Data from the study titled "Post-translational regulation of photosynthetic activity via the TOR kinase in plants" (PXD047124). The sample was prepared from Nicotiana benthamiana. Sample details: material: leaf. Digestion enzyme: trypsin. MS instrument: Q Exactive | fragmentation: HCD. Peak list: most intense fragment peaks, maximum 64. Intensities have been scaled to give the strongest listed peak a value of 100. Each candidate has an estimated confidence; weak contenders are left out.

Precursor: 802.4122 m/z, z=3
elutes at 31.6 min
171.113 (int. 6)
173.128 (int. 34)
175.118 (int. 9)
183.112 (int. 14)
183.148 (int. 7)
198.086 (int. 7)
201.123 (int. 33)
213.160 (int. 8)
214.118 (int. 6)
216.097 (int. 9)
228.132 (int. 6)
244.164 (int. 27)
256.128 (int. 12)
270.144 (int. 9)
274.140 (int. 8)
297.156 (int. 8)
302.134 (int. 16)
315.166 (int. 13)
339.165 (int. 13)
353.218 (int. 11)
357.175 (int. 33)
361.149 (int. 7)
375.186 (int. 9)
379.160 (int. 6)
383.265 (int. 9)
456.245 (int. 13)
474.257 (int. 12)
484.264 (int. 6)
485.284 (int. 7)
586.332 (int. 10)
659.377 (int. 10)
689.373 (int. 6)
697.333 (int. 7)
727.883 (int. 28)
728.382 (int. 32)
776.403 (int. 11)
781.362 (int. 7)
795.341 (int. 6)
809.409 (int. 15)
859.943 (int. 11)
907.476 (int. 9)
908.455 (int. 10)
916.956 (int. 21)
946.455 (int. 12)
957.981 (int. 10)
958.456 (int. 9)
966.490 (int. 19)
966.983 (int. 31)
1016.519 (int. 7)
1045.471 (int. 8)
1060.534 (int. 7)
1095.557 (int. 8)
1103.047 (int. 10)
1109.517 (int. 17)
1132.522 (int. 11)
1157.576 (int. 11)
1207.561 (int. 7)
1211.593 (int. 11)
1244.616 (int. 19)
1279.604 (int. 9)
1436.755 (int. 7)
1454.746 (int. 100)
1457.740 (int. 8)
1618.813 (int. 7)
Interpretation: VTSSVVNTYPLSSYTFGTKEPK
Reliability: 99%
Mods: none; Theoretical neutral mass: 2404.2162 Da; Error: -0.6 ppm; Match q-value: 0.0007; Observed mass: 2404.215 Da; Order taken from the database: V1-T2, P10-L11, S13-Y14, T15-F16, G17-E20, P21-K22
Fragment matches:
- 244.164: y2
- 659.377: y6
- 907.476: y8
- 1157.576: y10
- 1244.616: y11
- 1454.746: y13
- 727.883: y13^2
- 809.409: y14^2
- 859.943: y15^2
- 916.956: y16^2
- 966.490: y17^2
- 1103.047: y20^2
- 201.123: b2
- 375.186: b4
- 474.257: b5
- 1436.755: y13-H2O
- 908.455: y16-NH3^2
- 957.981: y17-NH3^2
- 183.112: b2-H2O
- 270.144: b3-H2O
- 357.175: b4-H2O
- 456.245: b5-H2O
- 173.128: a2
- 198.086: internal-NT-H2O
- 214.118: internal-VN
- 216.097: internal-NT
- 256.128: internal-SSV-H2O
- 274.140: internal-SSV
- 297.156: internal-VNT-H2O
- 315.166: internal-VNT
- 361.149: internal-NTY-H2O
- 379.160: internal-NTY
- 728.382: y13^2 M+1